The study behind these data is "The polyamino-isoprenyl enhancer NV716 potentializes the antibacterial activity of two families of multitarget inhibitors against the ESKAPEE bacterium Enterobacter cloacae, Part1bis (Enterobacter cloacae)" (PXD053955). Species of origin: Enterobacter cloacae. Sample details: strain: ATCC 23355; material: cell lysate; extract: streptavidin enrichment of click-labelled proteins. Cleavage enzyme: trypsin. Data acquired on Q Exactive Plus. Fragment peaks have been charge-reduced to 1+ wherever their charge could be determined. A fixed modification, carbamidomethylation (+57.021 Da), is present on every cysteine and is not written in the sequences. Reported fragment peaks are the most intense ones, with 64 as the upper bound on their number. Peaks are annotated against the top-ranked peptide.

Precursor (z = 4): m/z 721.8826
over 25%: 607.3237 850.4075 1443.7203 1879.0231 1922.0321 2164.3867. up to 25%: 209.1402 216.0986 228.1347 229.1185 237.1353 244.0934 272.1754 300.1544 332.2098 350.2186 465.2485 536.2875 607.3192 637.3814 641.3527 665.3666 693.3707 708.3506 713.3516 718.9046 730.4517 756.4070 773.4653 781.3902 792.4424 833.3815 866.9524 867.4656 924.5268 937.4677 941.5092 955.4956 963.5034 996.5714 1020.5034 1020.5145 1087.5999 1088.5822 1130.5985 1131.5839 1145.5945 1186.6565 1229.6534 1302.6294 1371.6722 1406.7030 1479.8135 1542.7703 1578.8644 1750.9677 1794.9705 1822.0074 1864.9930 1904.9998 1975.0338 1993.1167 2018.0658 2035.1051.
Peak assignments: none made
Possible identities: unknown